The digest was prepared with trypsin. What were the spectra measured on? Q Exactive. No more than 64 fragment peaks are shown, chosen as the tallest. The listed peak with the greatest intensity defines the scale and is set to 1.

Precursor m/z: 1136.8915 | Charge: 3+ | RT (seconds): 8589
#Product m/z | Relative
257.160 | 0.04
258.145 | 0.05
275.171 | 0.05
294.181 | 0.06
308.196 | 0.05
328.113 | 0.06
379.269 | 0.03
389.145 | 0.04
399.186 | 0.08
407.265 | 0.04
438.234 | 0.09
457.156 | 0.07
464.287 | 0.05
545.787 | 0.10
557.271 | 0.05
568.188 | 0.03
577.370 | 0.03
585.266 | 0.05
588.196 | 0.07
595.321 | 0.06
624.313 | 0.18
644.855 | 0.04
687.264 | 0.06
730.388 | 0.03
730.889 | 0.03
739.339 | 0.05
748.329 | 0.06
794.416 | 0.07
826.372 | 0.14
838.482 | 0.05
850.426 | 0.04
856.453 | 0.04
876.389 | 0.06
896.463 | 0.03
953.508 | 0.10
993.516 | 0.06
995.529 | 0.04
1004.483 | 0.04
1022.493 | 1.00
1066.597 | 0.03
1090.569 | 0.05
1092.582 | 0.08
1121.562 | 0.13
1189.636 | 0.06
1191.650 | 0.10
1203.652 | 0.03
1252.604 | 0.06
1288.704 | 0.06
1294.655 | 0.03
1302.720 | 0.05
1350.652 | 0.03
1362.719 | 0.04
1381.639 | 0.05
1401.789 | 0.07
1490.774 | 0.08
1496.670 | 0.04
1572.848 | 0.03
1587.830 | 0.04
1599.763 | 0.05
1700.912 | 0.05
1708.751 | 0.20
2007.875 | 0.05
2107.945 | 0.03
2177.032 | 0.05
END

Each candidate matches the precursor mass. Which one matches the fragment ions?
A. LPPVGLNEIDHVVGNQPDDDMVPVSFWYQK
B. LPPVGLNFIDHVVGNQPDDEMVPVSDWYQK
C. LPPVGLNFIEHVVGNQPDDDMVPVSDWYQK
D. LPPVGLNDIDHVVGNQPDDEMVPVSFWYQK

The answer is LPPVGLNFIDHVVGNQPDDEMVPVSDWYQK, option B. The b and y ion matches total 8 for A, 24 for B, 14 for C and 8 for D.

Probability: 0.99
Matched peaks: 275.171 = y2; 438.234 = y3; 624.313 = y4; 739.339 = y5; 826.372 = y6; 1022.493 = y8; 1121.562 = y9; 1252.604 = y10; 1381.639 = y11; 1496.670 = y12; 1708.751 = y14; 2007.875 = y17; 1599.763 = y28 2+; 308.196 = b3; 407.265 = b4; 464.287 = b5; 577.370 = b6; 838.482 = b8; 1066.597 = b10; 1203.652 = b11; 1302.720 = b12; 1401.789 = b13; 1572.848 = b15; 1700.912 = b16; 257.160 = y2-H2O; 258.145 = y2-NH3; 1004.483 = y8-H2O; 379.269 = a4; 294.181 = internal PPV; 328.113 = internal PDD; 389.145 = internal SDW; 399.186 = internal PVSD; 457.156 = internal PDDE; 585.266 = internal PVSDW; 588.196 = internal PDDEM; 687.264 = internal PDDEMV; 748.329 = internal PVSDWY